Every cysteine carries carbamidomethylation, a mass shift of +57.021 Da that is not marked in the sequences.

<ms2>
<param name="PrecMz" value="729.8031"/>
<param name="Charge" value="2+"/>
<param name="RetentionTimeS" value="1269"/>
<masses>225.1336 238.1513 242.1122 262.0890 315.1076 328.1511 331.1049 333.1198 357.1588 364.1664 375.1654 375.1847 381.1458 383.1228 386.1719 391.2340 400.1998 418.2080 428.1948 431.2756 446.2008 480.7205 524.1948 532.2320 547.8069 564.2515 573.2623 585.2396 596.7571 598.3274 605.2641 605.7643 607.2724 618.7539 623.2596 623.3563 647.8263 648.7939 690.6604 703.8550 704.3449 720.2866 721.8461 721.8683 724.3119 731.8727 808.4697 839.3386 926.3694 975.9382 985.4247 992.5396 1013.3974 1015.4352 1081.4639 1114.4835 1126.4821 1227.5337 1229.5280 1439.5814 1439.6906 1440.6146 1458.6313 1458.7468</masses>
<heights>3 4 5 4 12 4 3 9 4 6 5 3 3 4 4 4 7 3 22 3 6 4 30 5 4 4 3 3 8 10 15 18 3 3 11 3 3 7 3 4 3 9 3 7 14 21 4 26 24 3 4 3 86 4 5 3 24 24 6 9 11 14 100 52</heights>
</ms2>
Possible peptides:
1. ACTISSDTVCGCK (prob. 0.99)
Modifications: only the fixed ones; Chemical formula: C55H95N17O23S3; Calculated monoisotopic mass: 1457.5949 Da; Error: -2.2 ppm; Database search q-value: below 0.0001; From protein: Tumor necrosis factor receptor superfamily member 9-like (LOC113041460, A0A6P6JDI9); Location: 94-106; Precursor neutral mass: 1457.592 Da; Residues the ladder does not order: A1-C2, G11-K13
Assignments: 364.1664: y3; 524.1948: y4; 623.2596: y5; 724.3119: y6; 839.3386: y7; 926.3694: y8; 1013.3974: y9; 1126.4821: y10; 1227.5337: y11; 333.1198: b3; 446.2008: b4; 605.2641: y11-H2O^2+; 605.7643: y11-NH3^2+; 315.1076: b3-H2O; 428.1948: b4-H2O; 418.2080: a4

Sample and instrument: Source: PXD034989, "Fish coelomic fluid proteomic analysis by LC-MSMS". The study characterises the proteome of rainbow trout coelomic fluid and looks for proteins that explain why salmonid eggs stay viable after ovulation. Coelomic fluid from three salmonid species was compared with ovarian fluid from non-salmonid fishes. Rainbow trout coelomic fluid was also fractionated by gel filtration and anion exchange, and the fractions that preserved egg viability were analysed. The protease used was trypsin. Acquisition was done on timsTOF Pro.